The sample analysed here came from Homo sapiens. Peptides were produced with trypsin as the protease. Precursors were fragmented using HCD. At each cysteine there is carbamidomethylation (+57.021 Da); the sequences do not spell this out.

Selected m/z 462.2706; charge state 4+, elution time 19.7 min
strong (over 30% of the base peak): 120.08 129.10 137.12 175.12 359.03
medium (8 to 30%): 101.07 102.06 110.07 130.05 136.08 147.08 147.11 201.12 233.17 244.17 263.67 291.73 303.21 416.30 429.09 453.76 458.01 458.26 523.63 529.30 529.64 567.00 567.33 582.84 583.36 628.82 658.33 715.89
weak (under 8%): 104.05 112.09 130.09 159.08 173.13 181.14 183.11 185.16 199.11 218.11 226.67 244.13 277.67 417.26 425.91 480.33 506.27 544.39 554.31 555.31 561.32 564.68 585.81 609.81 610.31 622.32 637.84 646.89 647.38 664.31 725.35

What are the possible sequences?
1. FIRHQSDRYVKIKR 99%

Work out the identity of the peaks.
175.12 (y1) | 303.21 (y2) | 416.30 (y3) | 544.39 (y4) | 582.84 (y9++) | 646.89 (y10++) | 529.30 (y12+++) | 567.00 (y13+++) | 417.26 (b3) | 554.31 (b4) | 277.67 (b4++) | 715.89 (b11++) | 233.17 (a2) | 458.01 (parent-NH3++++) | 101.07 (Imm-Q) | 110.07 (Imm-H) | 112.09 (Imm-R-NH3) | 120.08 (Imm-F) | 136.08 (Imm-Y) | 458.26 (parent-NH3++++ 13C) | 529.64 (y12+++ 13C) | 567.33 (y13+++ 13C)

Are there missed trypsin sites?
The sequence shows 4: after R3, R8, K11 and K13.

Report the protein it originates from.
Large ribosomal subunit protein eL32 (RPL32, P62910), residues 20 to 33.

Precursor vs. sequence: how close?
Theoretical m/z = 462.2694, thus error = +2.6 ppm.

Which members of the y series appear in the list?
y1, y2, y3, y4, y9, y10, y12 and y13.